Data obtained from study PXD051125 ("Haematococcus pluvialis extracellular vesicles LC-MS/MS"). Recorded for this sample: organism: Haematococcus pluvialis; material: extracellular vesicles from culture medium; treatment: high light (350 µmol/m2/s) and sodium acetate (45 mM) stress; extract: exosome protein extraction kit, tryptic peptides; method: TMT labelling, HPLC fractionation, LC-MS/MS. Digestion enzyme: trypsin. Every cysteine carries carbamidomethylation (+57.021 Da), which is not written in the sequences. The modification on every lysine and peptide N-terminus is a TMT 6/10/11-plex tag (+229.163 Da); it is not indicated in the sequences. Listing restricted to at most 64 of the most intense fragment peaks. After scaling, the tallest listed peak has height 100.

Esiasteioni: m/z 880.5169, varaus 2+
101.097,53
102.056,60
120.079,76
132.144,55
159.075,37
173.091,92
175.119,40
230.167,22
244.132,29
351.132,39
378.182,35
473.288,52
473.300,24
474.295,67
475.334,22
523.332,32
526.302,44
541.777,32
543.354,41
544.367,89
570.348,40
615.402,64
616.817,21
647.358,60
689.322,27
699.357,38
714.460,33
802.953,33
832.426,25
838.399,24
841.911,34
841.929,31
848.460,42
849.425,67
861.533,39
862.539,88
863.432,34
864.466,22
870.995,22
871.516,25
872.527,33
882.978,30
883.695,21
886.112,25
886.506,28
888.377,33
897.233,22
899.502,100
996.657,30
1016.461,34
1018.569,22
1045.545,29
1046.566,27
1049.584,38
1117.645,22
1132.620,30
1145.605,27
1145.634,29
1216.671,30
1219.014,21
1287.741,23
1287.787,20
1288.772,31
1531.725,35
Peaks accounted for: y3 +PAK = 544.367 | y4 +A = 615.402 | y5 +V = 714.460 | y6 +F = 861.533 | y10 = 1287.741 | b3 +SGV = 473.288 | b4 +P = 570.348 | b7 +SLE = 899.502 | b8 +F = 1046.566 | b9 +V = 1145.634 | b10 +A = 1216.671 | a8 = 1018.569 | a9 = 1117.645 | prec-H2O^2+ = 871.516 | imm. E = 102.056 | imm. F = 120.079 | tag ion = 230.167
Best hit: SGVPSLEFVAPAK (prob. 0.99)
PTMs: only the fixed ones
Chemical formula: C76[13C]8H136N16[15N]2O22
Precursor error: -5.3 ppm